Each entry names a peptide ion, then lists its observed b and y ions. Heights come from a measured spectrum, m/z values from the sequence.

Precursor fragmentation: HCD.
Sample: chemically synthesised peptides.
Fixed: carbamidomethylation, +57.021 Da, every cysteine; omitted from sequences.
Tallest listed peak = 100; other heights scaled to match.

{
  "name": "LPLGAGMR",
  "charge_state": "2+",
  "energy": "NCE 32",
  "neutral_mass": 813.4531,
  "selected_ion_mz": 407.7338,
  "mz": [175.12,211.14,302.67,351.19,363.18,434.22,491.24,604.32,701.38],
  "h": [5,26,1,58,6,6,100,75,26],
  "ion": ["y1","b2","y6++","y7++","y3","y4","y5","y6","y7"]
}

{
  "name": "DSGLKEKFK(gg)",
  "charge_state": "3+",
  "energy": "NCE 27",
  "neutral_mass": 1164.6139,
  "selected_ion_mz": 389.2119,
  "mz": [203.07,260.09,261.16,373.17,397.23,408.22,453.77,482.28,525.80,630.31,665.36,758.40,793.46,905.47],
  "h": [23,7,8,3,7,6,100,22,12,6,7,6,6,6],
  "ion": ["b2","b3","y1","b4","y5++","y2","y6++","y7++","y8++","b6","y4","b7","y5","b8"]
}

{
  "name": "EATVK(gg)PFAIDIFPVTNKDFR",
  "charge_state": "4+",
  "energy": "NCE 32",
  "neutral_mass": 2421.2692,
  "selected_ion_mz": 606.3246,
  "mz": [175.12,201.09,219.11,302.13,322.19,326.18,390.70,401.20,437.21,440.24,479.75,488.76,562.30,565.31,593.99,618.84,643.34,674.70,676.35,679.35,732.90,768.41,780.40,841.95,879.47,890.48,958.50,976.52,1011.54,1123.59,1124.59,1236.67,1351.70,1464.78],
  "h": [3,10,1,5,77,2,4,1,5,3,4,96,58,4,5,14,5,8,50,8,15,10,30,5,12,14,8,100,2,19,10,2,5,1],
  "ion": ["y1","b2","y3++","b3","y2","y8+++","y6++","b4","y3","y7++","b8++","y8++","y9++","y4","y15+++","y10++","b5","y16+++","y11++","y5","y12++","y13++","y6","y14++","y7","y15++","b8","y8","y16++","y9","b19++","y10","y11","y12"]
}

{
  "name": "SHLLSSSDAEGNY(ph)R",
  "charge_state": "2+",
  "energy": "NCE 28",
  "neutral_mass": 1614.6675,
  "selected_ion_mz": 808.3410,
  "mz": [175.12,225.10,338.18,451.27,538.30,589.21,718.26,764.83,789.29,827.39,898.43,904.32,991.35,1027.47,1078.38,1165.42,1278.50,1391.58],
  "h": [3,96,100,35,18,21,3,8,20,4,3,8,17,7,26,67,51,39],
  "ion": ["y1","b2","b3","b4","b5","y4","y5","y13++","y6","b8","b9","y7","y8","b10","y9","y10","y11","y12"]
}

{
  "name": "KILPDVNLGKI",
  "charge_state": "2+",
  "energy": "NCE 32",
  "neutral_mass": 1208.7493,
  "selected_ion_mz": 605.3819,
  "mz": [132.10,242.19,260.20,317.22,355.27,428.25,430.30,484.79,544.35,567.35,643.41,666.42,758.44,780.46,855.49,893.55,950.57,968.58,1078.66,1081.66],
  "h": [3,13,16,13,32,11,8,6,11,4,15,4,8,9,100,8,14,52,1,13],
  "ion": ["y1","b2","y2","y3","b3","y8++","y4","y9++","y5","b5","y6","b6","y7","b7","y8","b8","b9","y9","b10","y10"]
}

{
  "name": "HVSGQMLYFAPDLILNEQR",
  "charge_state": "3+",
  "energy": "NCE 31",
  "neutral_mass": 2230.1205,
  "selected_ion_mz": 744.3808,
  "mz": [175.12,237.13,303.18,320.65,330.18,377.19,432.22,458.72,509.25,532.26,546.26,549.30,584.82,640.29,659.35,730.36,753.37,772.43,843.44,885.52,900.46,916.43,1000.54,1047.54,1063.50,1097.59,1134.54,1168.63,1315.70,1346.62,1459.70,1478.76],
  "h": [10,5,14,4,1,22,4,15,15,5,24,25,4,37,52,2,62,25,2,24,3,53,16,26,16,100,25,17,10,4,2,4],
  "ion": ["y1","b2","y2","b6++","y5++","b7++","y3","b8++","b5","b9++","y4","y9++","y10++","b6","y5","b13++","b7","y6","b15++","y7","b16++","b8","y8","y18++","b9","y9","b10","y10","y11","b12","b13","y12"]
}